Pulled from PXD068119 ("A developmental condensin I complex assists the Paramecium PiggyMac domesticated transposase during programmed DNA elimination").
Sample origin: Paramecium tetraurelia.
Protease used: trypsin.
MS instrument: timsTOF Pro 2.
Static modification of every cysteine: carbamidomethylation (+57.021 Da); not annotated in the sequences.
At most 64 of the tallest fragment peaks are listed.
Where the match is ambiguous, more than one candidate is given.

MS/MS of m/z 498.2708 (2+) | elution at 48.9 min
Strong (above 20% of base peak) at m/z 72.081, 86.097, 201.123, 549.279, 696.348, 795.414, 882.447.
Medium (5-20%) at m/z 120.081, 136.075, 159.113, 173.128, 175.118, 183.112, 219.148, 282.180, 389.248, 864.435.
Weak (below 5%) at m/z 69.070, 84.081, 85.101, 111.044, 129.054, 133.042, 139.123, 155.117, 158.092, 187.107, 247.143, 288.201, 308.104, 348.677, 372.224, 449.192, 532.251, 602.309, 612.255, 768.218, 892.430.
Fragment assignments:
| m/z | ion |
|---|---|
| 72.08 | immonium V |
| 86.10 | immonium L/I |
| 120.08 | immonium F |
| 133.04 | immonium C(cam) |
| 158.09 | y_1-17 |
| 159.11 | internal SV-28 |
| 173.13 | a_2 |
| 175.12 | y_1 |
| 183.11 | b_2-18 |
| 187.11 | internal SV |
| 201.12 | b_2 |
| 219.15 | internal VF-28 |
| 247.14 | internal VF |
| 282.18 | b_3-18 |
| 288.20 | y_2 |
| 308.10 | internal FC |
| 348.68 | y_5(2+) |
| 372.22 | y_3-17 |
| 389.25 | y_3 |
| 532.25 | y_4-17 |
| 549.28 | y_4 |
| 696.35 | y_5 |
| 795.41 | y_6 |
| 864.44 | y_7-18 |
| 882.45 | y_7 |
Likeliest peptide: ISVFCTIR
Estimated confidence: 0.99
Close rivals: nothing close
PTMs: only the fixed ones; Theoretical neutral mass: 994.5270 Da; Precursor error: +0.1 ppm; Matched intensity: 95%; Cleavages seen: 7 of 7; Precursor neutral mass: 994.527 Da